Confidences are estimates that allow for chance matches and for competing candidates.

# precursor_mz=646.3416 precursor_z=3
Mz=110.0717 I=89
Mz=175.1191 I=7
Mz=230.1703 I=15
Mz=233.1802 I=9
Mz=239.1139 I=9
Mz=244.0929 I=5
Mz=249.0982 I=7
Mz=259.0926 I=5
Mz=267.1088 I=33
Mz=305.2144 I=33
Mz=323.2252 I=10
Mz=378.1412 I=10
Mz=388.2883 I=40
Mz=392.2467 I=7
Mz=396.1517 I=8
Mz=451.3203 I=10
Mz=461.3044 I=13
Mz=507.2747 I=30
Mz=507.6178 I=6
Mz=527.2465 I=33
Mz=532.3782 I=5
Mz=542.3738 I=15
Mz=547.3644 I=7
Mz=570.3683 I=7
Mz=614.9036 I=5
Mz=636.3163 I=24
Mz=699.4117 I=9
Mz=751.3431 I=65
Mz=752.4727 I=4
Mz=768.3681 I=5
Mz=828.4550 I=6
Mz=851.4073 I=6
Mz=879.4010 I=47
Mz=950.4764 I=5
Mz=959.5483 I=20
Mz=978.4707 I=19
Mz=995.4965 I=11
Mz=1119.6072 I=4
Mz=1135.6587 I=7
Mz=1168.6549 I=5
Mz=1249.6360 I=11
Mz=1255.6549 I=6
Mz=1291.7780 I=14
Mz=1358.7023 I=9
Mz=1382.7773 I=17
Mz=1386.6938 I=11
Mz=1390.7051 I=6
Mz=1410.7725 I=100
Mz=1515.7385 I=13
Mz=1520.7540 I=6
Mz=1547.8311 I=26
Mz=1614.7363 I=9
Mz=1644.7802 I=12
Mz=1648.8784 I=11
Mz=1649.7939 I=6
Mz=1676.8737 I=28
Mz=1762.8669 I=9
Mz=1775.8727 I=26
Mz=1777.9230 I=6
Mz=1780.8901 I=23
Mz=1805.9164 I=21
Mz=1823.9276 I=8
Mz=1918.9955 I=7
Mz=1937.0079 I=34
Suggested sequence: [TMTpro]-SDEDQVK[TMTpro]HEEL [very high]
Modified residues: a TMTpro tag on the N-terminus and a TMTpro tag on K7
Source protein: peptidylprolyl isomerase (FKBP10, A0A9F2QBA3)
Annotated peaks: imm. H = 110.0717; int HE-CO = 239.1139; int DQ = 244.0929; int HE-H2O = 249.0982; int EE = 259.0926; int HE = 267.1088; intact tag = 305.2144; int HEE-H2O = 378.1412; b1 = 392.2467; int HEE = 396.1517; b2 = 507.2747; y4 = 527.2465; int VK[TMTpro] = 532.3782; int K[TMTpro]H-CO = 542.3738; int K[TMTpro]H = 570.3683; b3 = 636.3163; int K[TMTpro]HE = 699.4117; b4 = 751.3431; int K[TMTpro]HEE = 828.4550; a5 = 851.4073; b5 = 879.4010; a6 = 950.4764; y5 = 959.5483; b6 = 978.4707; y7-H2O = 1168.6549; a7 = 1382.7773; b7 = 1410.7725; b8 = 1547.8311; a9 = 1648.8784; b9 = 1676.8737; a10 = 1777.9230; b10 = 1805.9164; parent = 1937.0079

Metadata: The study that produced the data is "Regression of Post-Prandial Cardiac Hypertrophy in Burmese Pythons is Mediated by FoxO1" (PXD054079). The sample is from Python bivittatus. Conditions of this sample: material: heart ventricle tissue; mixed: pooled feeding timepoints (TMT multiplex). enzyme=trypsin. MS used: Q Exactive HF-X. Charge deconvolution was applied to those fragments whose charge was readable.